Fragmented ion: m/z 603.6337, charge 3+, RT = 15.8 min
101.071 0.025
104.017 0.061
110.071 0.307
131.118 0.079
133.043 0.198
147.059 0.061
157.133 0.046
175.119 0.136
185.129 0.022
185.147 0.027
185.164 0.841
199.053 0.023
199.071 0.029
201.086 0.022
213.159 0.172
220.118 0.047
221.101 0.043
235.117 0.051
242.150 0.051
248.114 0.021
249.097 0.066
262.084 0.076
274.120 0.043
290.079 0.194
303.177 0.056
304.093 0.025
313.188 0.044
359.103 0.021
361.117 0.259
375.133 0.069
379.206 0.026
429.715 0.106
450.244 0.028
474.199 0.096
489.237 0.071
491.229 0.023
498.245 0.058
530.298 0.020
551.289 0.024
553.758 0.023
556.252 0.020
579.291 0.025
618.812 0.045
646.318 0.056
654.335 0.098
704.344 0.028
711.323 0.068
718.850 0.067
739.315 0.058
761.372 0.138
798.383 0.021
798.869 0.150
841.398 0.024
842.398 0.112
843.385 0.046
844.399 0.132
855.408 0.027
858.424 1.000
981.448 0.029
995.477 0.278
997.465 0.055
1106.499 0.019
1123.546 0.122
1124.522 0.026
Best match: VLC(cam)EALQHPGC(pam)NIQR
Posterior probability: 90%
Not ruled out: none found
Modifications: carbamidomethylation on C3 and propionamide on C11
Formula: C75H125N25O23S2
Theoretical neutral mass: 1807.8822 Da
Precursor mass error: -1.6 ppm
Matched intensity: 79%
Backbone bonds with an ion: 13 of 14
Measured neutral mass: 1807.879 Da
Residues whose order the peaks leave open: N12-I13
Fragment ions: y1 (175.119), y2 (303.177), y4 (530.298), y5 (704.344), y6 (761.372), y7 (858.424), y7++ (429.715), y8 (995.477), y8++ (498.245), y9 (1123.546), y10++ (618.812), y11++ (654.335), y12++ (718.850), y13++ (798.869), y14++ (855.408), b2 (213.159), y7-NH3 (841.398), y9-NH3 (1106.499), y9-NH3++ (553.758), a2 (185.164), int(AL-CO) (157.133), int(AL) (185.129), int(EA) (201.086), int(HP) (235.117), int(LQ) (242.150), int(C(cam)E-CO) (262.084), int(LC(cam)) (274.120), int(C(cam)E) (290.079), int(ALQ) (313.188), int(C(cam)EA) (361.117), int(LQH) (379.206), int(ALQH) (450.244), int(LC(cam)EA) (474.199), int(PGC(pam)NI) (556.252), Imm-Q (101.071), Imm-H (110.071), Imm-C(cam) (133.043)

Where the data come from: This one is from Mus musculus. Cleavage enzyme: trypsin. MS2 spectra: HCD, acquired on Q Exactive HF.